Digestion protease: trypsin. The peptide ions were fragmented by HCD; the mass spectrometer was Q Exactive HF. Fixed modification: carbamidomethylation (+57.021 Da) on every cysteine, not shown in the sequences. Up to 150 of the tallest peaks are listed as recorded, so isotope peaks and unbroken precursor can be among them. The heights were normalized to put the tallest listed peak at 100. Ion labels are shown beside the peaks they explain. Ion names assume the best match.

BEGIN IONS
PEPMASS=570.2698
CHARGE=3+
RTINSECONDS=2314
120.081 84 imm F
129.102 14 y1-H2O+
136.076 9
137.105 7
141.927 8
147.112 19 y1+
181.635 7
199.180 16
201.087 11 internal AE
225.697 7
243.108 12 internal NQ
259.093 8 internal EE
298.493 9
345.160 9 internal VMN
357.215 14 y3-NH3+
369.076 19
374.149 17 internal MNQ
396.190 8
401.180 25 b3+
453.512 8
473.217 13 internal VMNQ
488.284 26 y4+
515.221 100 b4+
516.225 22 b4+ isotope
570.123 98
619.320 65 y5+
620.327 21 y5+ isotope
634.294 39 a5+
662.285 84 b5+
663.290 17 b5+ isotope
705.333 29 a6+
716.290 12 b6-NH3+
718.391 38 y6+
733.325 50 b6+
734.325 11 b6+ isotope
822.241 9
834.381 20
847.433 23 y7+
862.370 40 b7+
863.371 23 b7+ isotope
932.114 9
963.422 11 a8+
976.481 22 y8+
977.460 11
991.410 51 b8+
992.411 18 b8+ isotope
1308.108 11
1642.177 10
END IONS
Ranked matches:
- REDNFAEEVMNQVK, probability 99%
Elemental formula: C71H113N21O26S | Calculated monoisotopic mass: 1707.7886 Da | Precursor error: -0.6 ppm